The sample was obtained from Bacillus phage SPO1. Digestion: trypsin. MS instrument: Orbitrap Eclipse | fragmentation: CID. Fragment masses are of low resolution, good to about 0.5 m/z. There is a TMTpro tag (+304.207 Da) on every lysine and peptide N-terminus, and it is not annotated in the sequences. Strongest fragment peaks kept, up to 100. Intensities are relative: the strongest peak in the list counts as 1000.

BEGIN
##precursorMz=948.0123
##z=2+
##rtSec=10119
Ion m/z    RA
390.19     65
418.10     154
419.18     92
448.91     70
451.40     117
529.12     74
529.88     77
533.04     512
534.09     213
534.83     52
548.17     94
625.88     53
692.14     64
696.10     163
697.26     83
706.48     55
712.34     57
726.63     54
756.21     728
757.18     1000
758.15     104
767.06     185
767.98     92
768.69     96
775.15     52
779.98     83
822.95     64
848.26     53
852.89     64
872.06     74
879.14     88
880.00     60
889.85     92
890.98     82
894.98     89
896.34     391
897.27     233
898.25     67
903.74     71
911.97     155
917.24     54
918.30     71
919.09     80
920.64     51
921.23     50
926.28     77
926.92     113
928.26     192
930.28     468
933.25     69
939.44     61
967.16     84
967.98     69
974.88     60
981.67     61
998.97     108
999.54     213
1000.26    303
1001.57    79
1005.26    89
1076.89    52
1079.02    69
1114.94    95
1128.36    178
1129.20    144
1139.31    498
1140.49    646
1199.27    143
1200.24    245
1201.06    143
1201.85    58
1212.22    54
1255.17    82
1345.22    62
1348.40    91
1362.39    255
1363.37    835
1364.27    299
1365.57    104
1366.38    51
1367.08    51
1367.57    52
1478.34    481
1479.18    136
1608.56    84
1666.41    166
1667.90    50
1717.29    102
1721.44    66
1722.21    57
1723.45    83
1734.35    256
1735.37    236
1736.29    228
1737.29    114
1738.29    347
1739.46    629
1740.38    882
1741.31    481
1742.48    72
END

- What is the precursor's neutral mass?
  In daltons, 1894.010, from (m/z − 1.00728) × 2.

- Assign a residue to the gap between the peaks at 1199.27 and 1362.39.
  Subtraction gives 163.12, which matches the residue mass of tyrosine (Y) (163.06).

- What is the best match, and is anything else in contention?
  LDYAEAGDNIGALLR (prob. 99%)

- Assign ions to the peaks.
  390.19 is a1; 418.10 is b1; 529.12 is y5; 533.04 is b2; 534.09 is b2 M+1; 696.10 is b3; 697.26 is b3 M+1; 756.21 is y7; 767.06 is b4; 767.98 is b4 M+1; 896.34 is b5; 897.27 is b5 M+1; 928.26 is y9; 967.16 is b6; 999.54 is y10; 1128.36 is y11; 1129.20 is y11 M+1; 1139.31 is b8; 1199.27 is y12; 1348.40 is b10-H2O; 1362.39 is y13

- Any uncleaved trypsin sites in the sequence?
  Zero.

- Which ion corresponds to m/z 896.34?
  The ion at m/z 896.34 is b5, corresponding to the first 5 residues (LDYAE), charge 1+.

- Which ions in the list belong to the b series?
  b1, b2, b3, b4, b5, b6 and b8.